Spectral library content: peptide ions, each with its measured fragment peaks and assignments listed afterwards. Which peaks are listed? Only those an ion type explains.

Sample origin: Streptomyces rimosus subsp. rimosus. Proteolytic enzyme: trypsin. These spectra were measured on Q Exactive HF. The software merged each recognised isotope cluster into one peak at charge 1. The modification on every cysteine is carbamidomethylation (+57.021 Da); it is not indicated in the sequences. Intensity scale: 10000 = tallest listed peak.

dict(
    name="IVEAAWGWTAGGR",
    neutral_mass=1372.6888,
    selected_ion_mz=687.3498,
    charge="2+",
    masses=[102.056, 158.093, 159.092, 173.093, 175.120, 185.166, 201.088, 201.124, 213.160, 229.118, 232.141, 272.125, 289.163, 300.156, 342.204, 360.199, 371.195, 413.242, 458.203, 461.249, 484.276, 647.327, 704.349, 873.408, 890.428, 961.466, 1032.504, 1143.535, 1161.547, 1260.610],
    heights=[420, 492, 1688, 546, 2705, 7720, 1054, 646, 5122, 1183, 412, 1367, 861, 1583, 2347, 956, 1066, 1149, 373, 2247, 734, 2404, 10000, 399, 9922, 5698, 4971, 886, 8101, 787],
    ann=["imm(E)", "y1-NH3", "imm(W)", "int TA", "y1", "a2", "int EA", "int VE-CO", "b2", "int VE", "y2", "int EAA", "y3", "int VEA", "b3", "y4", "int VEAA", "b4", "int EAAW", "y5", "b5", "y6", "y7", "y8-NH3", "y8", "y9", "y10", "y11-H2O", "y11", "y12"]
)
Certainty: very high, 99%

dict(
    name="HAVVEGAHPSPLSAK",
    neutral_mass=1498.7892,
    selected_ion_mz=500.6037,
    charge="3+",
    masses=[110.072, 129.103, 130.087, 147.113, 181.109, 200.139, 201.124, 209.104, 218.151, 290.162, 298.177, 305.183, 308.172, 350.206, 395.232, 407.243, 418.732, 515.321, 536.289, 593.306, 602.354, 636.349, 646.352, 664.343, 681.394, 699.406, 773.411, 801.405, 836.477, 985.487, 1093.559, 1192.639, 1195.629, 1264.653, 1362.754],
    heights=[10000, 2047, 1504, 1715, 1421, 150, 340, 2928, 507, 636, 276, 698, 828, 367, 177, 359, 182, 1739, 233, 867, 602, 739, 521, 2408, 187, 3290, 460, 1120, 161, 1292, 229, 490, 448, 702, 270],
    ann=["imm(H)", "y1-H2O", "y1-NH3", "y1", "a2", "y2-H2O", "y2-NH3", "b2", "y2", "b3-H2O", "int SPL", "y3", "b3", "y7++", "int PSPL", "b4", "y8++", "y5", "b5", "b6", "y6", "a7", "y13++", "b7", "y7-H2O", "y7", "a8", "b8", "y8", "b10", "y11", "y12", "b12", "b13-H2O", "y14"]
)
Certainty: very high, 99%

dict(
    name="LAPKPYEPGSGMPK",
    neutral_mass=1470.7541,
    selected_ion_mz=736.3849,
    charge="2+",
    masses=[104.054, 129.103, 130.087, 136.076, 147.113, 157.134, 185.130, 226.156, 244.166, 297.194, 390.168, 430.180, 615.313, 670.394, 673.337, 1044.490, 1062.495, 1190.590, 1287.643, 1358.672],
    heights=[313, 6105, 406, 909, 1143, 443, 357, 6920, 2300, 342, 438, 304, 299, 382, 3104, 736, 10000, 557, 1529, 399],
    ann=["imm(M)", "y1-H2O", "y1-NH3", "imm(Y)", "y1", "a2", "b2", "y2-H2O", "y2", "int APK", "int PYE", "int PGSGM", "int PKPYE", "b6", "y7", "y10-H2O", "y10", "y11", "y12", "y13"]
)
Certainty: very high, 99%